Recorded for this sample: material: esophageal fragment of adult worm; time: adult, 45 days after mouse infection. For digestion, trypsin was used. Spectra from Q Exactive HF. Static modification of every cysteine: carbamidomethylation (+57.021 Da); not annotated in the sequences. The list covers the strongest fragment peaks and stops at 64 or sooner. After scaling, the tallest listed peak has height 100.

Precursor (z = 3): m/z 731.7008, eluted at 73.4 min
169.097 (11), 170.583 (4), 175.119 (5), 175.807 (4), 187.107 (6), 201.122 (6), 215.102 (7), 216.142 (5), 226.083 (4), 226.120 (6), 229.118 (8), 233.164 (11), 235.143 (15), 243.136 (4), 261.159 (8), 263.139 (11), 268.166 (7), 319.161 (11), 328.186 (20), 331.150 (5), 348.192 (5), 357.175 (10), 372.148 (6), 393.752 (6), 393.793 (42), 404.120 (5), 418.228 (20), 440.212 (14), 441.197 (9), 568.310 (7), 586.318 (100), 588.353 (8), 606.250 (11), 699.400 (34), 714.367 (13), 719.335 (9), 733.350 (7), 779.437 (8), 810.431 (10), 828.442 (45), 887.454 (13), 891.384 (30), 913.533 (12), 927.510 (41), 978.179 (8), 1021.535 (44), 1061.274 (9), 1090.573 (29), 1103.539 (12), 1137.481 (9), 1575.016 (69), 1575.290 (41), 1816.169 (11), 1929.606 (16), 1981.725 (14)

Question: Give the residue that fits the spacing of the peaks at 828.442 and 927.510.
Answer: The difference is 99.068, which corresponds to valine (V), residue mass 99.068.

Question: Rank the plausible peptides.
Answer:
1) YAEQNLGDIVYVELPAVGDK 0.90

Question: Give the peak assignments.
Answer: 169.097 (internal PA) | 201.122 (internal DI-CO) | 229.118 (internal DI) | 235.143 (internal VY-CO) | 263.139 (internal VY) | 268.166 (internal PAV) | 319.161 (y3) | 328.186 (internal DIV) | 372.148 (internal EQN) | 418.228 (y4) | 440.212 (internal PAVGD) | 568.310 (y6-H2O) | 586.318 (y6) | 606.250 (b5) | 699.400 (y7) | 719.335 (b6) | 810.431 (y8-H2O) | 828.442 (y8) | 891.384 (b8) | 927.510 (y9) | 1090.573 (y10) | 1103.539 (b10)